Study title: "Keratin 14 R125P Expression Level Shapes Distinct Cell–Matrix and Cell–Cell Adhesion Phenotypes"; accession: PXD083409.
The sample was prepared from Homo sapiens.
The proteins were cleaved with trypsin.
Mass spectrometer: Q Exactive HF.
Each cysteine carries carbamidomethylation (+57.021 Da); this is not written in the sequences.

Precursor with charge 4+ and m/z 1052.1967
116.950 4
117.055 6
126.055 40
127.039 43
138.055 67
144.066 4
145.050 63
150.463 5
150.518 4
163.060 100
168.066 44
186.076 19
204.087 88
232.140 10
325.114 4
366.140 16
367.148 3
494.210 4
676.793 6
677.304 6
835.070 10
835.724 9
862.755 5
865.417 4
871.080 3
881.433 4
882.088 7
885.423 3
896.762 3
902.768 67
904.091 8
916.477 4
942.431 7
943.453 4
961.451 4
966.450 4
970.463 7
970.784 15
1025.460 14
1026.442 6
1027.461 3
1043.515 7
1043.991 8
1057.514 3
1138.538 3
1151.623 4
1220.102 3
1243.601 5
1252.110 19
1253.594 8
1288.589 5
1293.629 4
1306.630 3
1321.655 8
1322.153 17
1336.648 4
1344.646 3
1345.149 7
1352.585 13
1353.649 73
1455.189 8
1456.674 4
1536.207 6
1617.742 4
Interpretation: LN(+1702.58)YTKGATSSKPETPGVYDM(+15.99)DGR - 90%
Chemical formula: C170H273N31O89S
Matched intensity: 51%
Source protein: Laminin subunit alpha-3 (LAMA3, Q16787)
Location: 2501-2523
Organism: Homo sapiens
Peak annotations: {"y2": 232.14, "y4": 494.21, "y12": 1352.59, "y12^2": 676.79, "y18^2": 942.43, "y21^2": 1138.54, "b11": 1151.62, "y12-CH4SO": 1288.59, "HexNAc fragment oxonium": 138.06, "HexNAc fragment oxonium": 144.07, "HexNAc-2H2O oxonium": 168.07, "HexNAc-H2O oxonium": 186.08, "HexNAc oxonium": 204.09, "HexHexNAc oxonium": 366.14, "Y0^3": 835.07, "Y1^3": 902.77, "Y2^3": 970.46, "Y0^2": 1252.11, "Y1^2": 1353.65, "Y2^2": 1455.19, "Y3^2": 1536.21}